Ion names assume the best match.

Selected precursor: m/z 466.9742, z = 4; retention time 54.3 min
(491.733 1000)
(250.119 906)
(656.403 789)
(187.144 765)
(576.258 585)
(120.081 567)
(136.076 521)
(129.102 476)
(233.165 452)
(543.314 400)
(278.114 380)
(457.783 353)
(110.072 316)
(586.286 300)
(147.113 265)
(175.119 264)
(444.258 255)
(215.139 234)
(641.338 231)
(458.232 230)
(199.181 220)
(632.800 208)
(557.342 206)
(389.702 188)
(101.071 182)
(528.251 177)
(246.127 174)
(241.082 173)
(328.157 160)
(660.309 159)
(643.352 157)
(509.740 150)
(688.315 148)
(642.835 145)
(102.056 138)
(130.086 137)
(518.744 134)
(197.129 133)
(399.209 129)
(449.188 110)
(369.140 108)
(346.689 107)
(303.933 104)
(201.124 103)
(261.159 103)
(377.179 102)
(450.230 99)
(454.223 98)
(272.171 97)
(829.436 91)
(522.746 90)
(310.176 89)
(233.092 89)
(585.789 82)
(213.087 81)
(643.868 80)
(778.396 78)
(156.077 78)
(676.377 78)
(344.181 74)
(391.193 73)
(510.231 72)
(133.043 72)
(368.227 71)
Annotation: 175.12 is y1 +R, 399.21 is y3 +SH, 528.25 is y4 +E, 641.34 is y5 +L, 778.40 is y6 +H, 389.70 is y6 2+, 454.22 is y7 2+ +E, 518.74 is y8 2+ +E, 576.26 is y9 2+ +D, 632.80 is y10 2+ +L, 215.14 is b2 +TI, 344.18 is b3 +E, 509.74 is y8-H2O 2+, 510.23 is y8-NH3 2+, 688.32 is y11-NH3 2+, 197.13 is b2-H2O, 660.31 is b11-H2O 2+, 187.14 is a2, 101.07 is imm Q, 102.06 is imm E, 110.07 is imm H
Candidates, best first:
- TIEEQLDEEHLESHR: 99%
Formula: C77H121N23O31
Monoisotopic mass: 1863.8599 Da
Error: +4.2 ppm
Matched intensity: 30%
Source protein: PALM2-AKAP2 fusion protein (Pakap, O54931)
Residues: 445-459
Stretches of unproven order: T1-I2, E4-Q5, S13-H14

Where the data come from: The biological material was derived from Mus musculus. Sample details: genotype: wild type; health: healthy. The enzyme used for digestion was trypsin. Fragment spectra were generated by HCD and measured on Q Exactive HF-X.